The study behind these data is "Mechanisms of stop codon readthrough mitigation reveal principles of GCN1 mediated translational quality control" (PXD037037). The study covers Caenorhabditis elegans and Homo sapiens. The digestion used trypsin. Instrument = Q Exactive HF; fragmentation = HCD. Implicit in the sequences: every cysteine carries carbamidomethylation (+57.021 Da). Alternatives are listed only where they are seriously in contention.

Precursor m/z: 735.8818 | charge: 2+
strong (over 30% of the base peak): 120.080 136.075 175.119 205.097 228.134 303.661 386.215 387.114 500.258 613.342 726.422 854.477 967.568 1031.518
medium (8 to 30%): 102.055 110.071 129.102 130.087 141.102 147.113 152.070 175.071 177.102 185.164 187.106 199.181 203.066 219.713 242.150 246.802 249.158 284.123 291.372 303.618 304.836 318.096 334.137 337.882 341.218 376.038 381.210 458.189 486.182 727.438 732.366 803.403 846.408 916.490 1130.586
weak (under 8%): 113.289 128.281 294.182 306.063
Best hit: SDDSVIQLLNPNR [99%]
PTMs: none | Monoisotopic mass: 1469.7474 Da | Cleavages seen: 9 of 12 | Protein match: Cell adhesion molecule 1 (CADM1, Q9BY67) | Species: Homo sapiens
Peak annotations: 854.477: y7, 500.258: y4, 967.568: y8, 387.114: b4-H2O, 175.119: y1, 386.215: y3, 613.342: y5, 726.422: y6, 486.182: b5-H2O, 341.218: VIQ internal, 203.066: b2, 318.096: b3, 175.071: a2